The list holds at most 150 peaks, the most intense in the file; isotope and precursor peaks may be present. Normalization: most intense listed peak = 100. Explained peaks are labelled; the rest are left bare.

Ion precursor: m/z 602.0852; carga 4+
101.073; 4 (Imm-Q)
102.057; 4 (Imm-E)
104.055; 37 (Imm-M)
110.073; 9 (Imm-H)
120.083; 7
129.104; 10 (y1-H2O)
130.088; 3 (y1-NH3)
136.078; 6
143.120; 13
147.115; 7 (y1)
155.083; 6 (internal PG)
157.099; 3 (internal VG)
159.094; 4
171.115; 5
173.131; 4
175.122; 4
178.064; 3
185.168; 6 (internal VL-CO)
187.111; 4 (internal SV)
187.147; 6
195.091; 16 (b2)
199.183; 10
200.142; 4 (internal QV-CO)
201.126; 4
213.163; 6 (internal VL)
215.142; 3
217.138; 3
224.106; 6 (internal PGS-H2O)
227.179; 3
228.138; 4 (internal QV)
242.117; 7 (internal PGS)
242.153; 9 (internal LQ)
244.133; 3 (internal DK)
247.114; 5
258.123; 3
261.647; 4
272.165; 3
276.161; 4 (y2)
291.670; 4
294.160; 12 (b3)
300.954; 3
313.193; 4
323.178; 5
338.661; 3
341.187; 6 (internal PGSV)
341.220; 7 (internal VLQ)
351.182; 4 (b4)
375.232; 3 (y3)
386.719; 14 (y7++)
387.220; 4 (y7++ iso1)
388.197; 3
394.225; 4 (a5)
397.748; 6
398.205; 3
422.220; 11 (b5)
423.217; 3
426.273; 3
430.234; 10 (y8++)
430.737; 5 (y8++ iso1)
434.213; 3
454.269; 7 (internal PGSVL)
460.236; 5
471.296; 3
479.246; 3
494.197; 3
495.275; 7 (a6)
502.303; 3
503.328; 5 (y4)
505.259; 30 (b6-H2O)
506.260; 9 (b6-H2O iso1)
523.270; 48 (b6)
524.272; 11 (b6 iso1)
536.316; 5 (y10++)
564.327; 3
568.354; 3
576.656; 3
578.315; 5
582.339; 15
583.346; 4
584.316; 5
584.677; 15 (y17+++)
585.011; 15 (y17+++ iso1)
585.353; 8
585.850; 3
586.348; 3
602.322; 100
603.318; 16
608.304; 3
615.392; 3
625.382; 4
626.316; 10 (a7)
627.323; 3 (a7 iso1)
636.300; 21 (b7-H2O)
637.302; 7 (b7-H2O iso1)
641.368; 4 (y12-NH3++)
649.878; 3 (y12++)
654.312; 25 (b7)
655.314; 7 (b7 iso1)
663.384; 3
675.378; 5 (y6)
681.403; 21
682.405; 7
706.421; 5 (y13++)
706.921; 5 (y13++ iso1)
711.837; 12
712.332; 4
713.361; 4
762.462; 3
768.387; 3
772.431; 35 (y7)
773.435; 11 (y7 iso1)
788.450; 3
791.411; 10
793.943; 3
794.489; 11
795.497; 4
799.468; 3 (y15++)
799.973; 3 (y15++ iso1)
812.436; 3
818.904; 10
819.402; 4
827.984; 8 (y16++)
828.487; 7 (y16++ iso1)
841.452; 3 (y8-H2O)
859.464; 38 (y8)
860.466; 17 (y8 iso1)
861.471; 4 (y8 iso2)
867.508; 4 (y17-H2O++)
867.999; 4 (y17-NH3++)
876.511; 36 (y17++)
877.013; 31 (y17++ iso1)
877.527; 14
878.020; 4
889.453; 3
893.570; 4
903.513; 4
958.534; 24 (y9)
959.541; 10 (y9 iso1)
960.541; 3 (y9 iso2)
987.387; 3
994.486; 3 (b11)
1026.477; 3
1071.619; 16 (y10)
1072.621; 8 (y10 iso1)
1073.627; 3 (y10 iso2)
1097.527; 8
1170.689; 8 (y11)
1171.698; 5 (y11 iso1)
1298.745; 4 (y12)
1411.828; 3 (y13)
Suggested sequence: GHVGATMPGSVLQVLVSPGDKVEK 0.99
Elemental formula: C105H177N29O33S
Theoretical neutral mass: 2404.2784 Da
Intensity explained: 62%
Cleavages seen: 20 of 23
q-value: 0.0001

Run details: Protease used: trypsin. Spectra from Q Exactive HF-X, fragmentation method HCD.